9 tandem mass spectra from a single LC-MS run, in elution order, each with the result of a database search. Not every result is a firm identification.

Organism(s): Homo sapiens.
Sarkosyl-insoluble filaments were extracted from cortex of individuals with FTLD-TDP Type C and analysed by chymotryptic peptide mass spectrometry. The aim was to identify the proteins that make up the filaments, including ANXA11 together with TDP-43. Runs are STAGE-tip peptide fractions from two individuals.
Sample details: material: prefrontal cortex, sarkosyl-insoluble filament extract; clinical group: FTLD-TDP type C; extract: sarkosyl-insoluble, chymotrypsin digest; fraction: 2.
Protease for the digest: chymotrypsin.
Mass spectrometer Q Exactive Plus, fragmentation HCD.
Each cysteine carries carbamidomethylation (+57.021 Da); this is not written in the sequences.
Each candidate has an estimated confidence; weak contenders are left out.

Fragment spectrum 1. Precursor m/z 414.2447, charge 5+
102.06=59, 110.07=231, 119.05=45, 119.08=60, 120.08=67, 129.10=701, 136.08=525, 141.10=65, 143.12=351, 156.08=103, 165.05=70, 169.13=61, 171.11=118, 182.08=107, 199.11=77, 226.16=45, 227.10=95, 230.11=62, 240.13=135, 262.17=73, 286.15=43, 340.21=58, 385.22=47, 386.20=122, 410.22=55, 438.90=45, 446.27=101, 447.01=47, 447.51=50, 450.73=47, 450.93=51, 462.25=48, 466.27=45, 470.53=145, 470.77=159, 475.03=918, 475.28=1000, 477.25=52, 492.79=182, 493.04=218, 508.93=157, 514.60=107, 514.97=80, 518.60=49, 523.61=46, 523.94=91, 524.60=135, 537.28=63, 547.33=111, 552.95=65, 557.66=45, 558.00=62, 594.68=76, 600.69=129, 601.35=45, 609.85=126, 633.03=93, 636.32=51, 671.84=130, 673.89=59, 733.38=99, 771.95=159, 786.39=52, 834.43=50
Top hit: VAPEKPVKKQKTGETSRAL [99%]
Mods: none
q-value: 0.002
Neutral mass: 2066.187 Da
Assigned peaks:
102.06	immonium E
143.12	a2
171.11	b2
446.27	y4
514.97	y14+++
537.28	y10-NH3++
547.33	y5
557.66	y15+++
600.69	y16+++
609.85	y11++
633.03	y17+++
673.89	y12++
733.38	y7
771.95	y14++
834.43	y8

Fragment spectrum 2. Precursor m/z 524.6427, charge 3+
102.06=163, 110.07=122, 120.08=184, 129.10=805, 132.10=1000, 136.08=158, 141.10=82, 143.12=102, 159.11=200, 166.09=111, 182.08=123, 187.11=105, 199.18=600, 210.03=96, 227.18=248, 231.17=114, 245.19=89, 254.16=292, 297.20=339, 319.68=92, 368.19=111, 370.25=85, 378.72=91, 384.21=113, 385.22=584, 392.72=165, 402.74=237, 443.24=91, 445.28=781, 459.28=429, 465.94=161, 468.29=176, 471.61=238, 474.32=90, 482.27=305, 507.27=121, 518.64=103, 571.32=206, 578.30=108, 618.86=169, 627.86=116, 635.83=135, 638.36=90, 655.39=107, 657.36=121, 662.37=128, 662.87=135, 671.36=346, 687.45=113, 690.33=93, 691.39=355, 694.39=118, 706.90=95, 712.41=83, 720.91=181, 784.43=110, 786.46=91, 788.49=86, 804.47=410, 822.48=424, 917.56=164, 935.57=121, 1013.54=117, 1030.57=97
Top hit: KRLQEETGAKISVL [99%]
Mods: none
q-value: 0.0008
Neutral mass: 1570.906 Da
Assigned peaks:
102.06	immonium E
132.10	y1
231.17	y2
319.68	b5-NH3++
384.21	b6-NH3++
392.72	b6++
443.24	b7++
507.27	b9++
518.64	precursor-H2O+++
571.32	b10++
618.86	b11-H2O++
627.86	b11++
638.36	b5-NH3
655.39	b5
662.37	b12-H2O++
662.87	b12-NH3++
687.45	y7
712.41	b13-NH3++
720.91	b13++
784.43	b6
786.46	precursor++
788.49	y8
1013.54	b9

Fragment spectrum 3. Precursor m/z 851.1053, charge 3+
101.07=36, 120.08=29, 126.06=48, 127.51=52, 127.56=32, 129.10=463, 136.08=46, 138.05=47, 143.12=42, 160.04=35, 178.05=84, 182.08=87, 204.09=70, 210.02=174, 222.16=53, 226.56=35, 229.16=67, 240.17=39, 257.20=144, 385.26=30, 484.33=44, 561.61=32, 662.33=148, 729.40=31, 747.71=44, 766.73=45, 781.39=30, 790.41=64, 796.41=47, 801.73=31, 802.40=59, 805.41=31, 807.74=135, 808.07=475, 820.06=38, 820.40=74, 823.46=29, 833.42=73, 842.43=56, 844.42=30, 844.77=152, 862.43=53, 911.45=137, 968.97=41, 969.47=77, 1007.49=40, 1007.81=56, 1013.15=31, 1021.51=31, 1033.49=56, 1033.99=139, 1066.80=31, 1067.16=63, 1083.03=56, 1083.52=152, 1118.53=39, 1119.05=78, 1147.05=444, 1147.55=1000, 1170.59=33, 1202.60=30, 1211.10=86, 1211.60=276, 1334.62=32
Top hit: KKGAVEDVISRNEIQGRSAEEAY at M+2 [90%]
Mods: none
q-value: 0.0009
Neutral mass: 2550.294 Da (M+2 peak)
Assigned peaks:
101.07	immonium Q
129.10	b2++
136.08	immonium Y
182.08	y1
240.17	b2-NH3
257.20	b2
385.26	b4
484.33	b5
807.74	y22+++
808.07	y22+++ iso1
844.77	precursor-NH3+++
911.45	y16++
968.97	y17++
969.47	y17++ iso1
1033.49	y18++
1033.99	y18++ iso1
1083.03	y19++
1147.05	y21++
1147.55	y21++ iso1
1202.60	y22-NH3++
1211.10	y22++
1211.60	y22++ iso1

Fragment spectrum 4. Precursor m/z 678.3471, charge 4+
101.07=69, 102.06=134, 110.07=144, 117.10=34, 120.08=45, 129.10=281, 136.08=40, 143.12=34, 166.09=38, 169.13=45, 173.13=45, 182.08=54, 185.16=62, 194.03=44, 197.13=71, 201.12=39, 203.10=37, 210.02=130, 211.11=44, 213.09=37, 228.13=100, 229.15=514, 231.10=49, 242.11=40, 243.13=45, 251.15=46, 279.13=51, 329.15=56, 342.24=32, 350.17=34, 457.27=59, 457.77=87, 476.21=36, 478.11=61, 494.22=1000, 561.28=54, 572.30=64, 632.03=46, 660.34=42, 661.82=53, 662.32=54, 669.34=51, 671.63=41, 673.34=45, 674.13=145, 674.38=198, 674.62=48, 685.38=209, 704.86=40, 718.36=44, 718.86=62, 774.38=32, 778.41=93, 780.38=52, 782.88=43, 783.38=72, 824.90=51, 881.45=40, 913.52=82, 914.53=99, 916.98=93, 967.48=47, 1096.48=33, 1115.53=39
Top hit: VQKM[Oxidation]ETKTESSGIETEPTVHHLPL at M+3 [90%]
Mods: oxidation on M4
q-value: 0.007
Neutral mass: 2709.359 Da (M+3 peak)
Assigned peaks:
101.07	immonium Q
102.06	immonium E
110.07	immonium H
211.11	b2-NH3
228.13	b2
229.15	y2
342.24	y3
457.27	y8++
457.77	y8++ iso1
572.30	internal PTVHH
673.34	precursor-NH3++++
685.38	internal PTVHHL
718.36	b13++
718.86	b13++ iso1
782.88	b14++
783.38	b14++ iso1
913.52	y8
914.53	y8 iso1

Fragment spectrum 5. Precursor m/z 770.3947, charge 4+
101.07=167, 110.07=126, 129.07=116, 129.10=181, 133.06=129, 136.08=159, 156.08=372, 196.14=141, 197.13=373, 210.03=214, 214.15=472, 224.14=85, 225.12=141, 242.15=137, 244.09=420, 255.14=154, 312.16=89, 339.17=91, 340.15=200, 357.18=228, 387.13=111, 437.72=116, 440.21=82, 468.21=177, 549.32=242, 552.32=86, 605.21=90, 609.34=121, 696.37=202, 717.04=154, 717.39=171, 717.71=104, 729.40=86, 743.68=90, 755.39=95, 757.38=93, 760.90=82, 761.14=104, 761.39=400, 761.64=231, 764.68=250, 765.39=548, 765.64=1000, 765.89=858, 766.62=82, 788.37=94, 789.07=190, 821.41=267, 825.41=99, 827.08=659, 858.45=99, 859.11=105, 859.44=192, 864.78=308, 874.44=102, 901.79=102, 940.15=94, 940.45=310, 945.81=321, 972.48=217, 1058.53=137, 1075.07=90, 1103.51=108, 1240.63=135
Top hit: QIDQINTDLNLERSHAQKNENARQQL at M+2 [85%]
Mods: none
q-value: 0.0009
Neutral mass: 3077.550 Da (M+2 peak)
Assigned peaks:
101.07	a1
110.07	immonium H
214.15	a2
224.14	b2-H2O
225.12	b2-NH3
242.15	b2
244.09	internal DQ
339.17	b3-H2O
340.15	b3-NH3
357.18	b3
468.21	b4-NH3
717.04	y18+++
729.40	y6
755.39	y19+++
765.39	precursor-H2O++++
765.64	precursor-NH3++++
765.89	precursor-NH3++++ iso1
789.07	y20+++
821.41	b21+++
827.08	y21+++
858.45	y7
859.44	y7 iso1
864.78	y22+++
945.81	y24+++
972.48	y8
1075.07	y18++

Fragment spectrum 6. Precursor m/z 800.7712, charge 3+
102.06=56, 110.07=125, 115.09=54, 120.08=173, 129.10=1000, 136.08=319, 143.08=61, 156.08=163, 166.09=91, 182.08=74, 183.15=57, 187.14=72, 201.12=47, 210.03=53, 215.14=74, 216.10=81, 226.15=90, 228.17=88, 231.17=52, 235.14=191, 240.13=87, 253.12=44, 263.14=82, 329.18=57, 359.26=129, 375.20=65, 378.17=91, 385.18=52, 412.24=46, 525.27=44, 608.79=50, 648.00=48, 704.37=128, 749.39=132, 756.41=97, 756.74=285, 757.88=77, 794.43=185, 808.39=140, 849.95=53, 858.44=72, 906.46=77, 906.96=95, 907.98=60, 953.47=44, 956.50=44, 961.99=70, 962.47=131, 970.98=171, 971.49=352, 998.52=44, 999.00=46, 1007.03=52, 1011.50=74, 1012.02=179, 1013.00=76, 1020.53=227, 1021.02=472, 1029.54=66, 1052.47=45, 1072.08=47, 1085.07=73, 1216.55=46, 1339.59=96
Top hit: EKAKQTLEN[Deamidated]ERGELANEVKVL at M+1 [75%]; EKAKQTLENERGELANEVKVL at M+2 [10%]
Neutral mass: 2399.292 Da (M+1 peak)
Assigned peaks under the best match:
102.06	a1
231.17	y2
240.13	b2-H2O
329.18	b3
359.26	y3
757.88	b13++
794.43	precursor-H2O+++
849.95	b15++
906.96	b16++
907.98	y16++
962.47	b17-H2O++
971.49	b17++
1012.02	b18-H2O++
1021.02	b18++
1085.07	b19++

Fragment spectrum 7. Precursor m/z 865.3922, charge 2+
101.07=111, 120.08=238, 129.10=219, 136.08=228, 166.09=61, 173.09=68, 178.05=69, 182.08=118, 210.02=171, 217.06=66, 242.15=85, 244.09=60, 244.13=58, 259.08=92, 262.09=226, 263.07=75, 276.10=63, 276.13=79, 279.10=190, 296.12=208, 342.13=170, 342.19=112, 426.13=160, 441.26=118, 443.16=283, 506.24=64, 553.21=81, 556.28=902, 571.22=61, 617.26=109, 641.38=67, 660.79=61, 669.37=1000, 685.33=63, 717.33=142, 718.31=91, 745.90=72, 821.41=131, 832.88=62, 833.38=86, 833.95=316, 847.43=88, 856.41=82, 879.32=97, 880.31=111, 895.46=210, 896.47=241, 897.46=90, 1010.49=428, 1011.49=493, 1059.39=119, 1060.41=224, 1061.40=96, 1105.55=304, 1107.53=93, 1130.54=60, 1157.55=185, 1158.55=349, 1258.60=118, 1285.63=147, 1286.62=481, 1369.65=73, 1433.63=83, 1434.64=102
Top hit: GQRVDLPEDFQM[Oxidation]NY at M+2 [99%]
Mods: oxidation on M12
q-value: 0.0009
Neutral mass: 1728.770 Da (M+2 peak)
Assigned peaks:
101.07	immonium Q
120.08	immonium F
136.08	immonium Y
182.08	y1
276.10	internal QM[Oxidation]
276.13	internal FQ
279.10	y2-NH3
296.12	y2
342.13	internal PED
342.19	b3
426.13	y3-NH3
441.26	b4
443.16	y3
553.21	y4-H2O
556.28	b5
571.22	y4
617.26	internal PEDFQ
641.38	a6
669.37	b6
895.46	b8
896.47	b8 iso1
1010.49	b9
1011.49	b9 iso1
1157.55	b10
1158.55	b10 iso1
1285.63	b11
1286.62	b11 iso1

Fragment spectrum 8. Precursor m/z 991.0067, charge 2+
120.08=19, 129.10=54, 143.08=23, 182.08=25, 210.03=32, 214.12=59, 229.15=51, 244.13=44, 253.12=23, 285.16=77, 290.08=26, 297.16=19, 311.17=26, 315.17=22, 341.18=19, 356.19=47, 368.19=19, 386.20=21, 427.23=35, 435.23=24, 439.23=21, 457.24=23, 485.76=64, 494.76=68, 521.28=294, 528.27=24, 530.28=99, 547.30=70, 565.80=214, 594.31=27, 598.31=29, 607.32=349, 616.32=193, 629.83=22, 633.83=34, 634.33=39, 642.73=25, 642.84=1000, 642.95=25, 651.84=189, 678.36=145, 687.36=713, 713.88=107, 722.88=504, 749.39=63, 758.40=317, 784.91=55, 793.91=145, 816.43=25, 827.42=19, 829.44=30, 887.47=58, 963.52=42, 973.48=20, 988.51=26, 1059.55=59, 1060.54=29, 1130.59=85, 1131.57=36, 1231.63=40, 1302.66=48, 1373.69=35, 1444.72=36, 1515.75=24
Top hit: R[Dimethyl]YAQPATATAATAAAAAAAAY [85%]
Mods: dimethylation on R1
Neutral mass: 1979.999 Da
Assigned peaks:
143.08	internal AA
182.08	y1
214.12	internal AAA
244.13	internal ATA
253.12	y2
285.16	internal AAAA
297.16	internal AQP
315.17	internal ATAA
341.18	internal PATA
368.19	internal AQPA
521.28	b10-H2O++
530.28	b10++
547.30	b4
565.80	b11++
607.32	b12-H2O++
616.32	b12++
642.84	b13-H2O++
651.84	b13++
678.36	b14-H2O++
687.36	b14++
713.88	b15-H2O++
722.88	b15++
749.39	b16-H2O++
758.40	b16++
784.91	b17-H2O++
793.91	b17++
816.43	b7
829.44	b18++
887.47	b8
988.51	b9
1059.55	b10
1130.59	b11

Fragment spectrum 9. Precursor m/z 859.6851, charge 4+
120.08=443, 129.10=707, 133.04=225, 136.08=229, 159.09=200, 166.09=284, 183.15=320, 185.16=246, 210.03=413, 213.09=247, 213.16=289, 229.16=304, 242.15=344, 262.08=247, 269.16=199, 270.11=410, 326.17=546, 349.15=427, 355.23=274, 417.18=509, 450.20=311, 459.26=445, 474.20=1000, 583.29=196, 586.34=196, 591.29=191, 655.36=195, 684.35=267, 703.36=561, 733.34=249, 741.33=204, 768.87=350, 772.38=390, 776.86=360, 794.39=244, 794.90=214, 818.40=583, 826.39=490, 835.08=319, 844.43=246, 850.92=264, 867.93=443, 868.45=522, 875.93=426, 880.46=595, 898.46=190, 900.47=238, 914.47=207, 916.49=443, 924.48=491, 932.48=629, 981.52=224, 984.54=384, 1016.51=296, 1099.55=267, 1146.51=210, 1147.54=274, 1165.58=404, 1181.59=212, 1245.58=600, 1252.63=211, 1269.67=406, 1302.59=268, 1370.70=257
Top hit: VKNM[Oxidation]ITGTAPLDGCILVVAANDGPMPQTREHL at M+1 [85%]
Mods: oxidation on M4
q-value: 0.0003
Neutral mass: 3434.711 Da (M+1 peak)
Assigned peaks:
133.04	immonium C(cam)
242.15	internal VAA
269.16	y2
270.11	internal DGP
326.17	internal PLD
583.29	y10++
655.36	y5
733.34	y13++
768.87	y14++
794.39	b15++
818.40	y15++
835.08	y23+++
844.43	b8-NH3
850.92	b16++
867.93	y16++
880.46	y7
900.47	b17++
914.47	b9-H2O
924.48	y17++
932.48	b9
1165.58	y10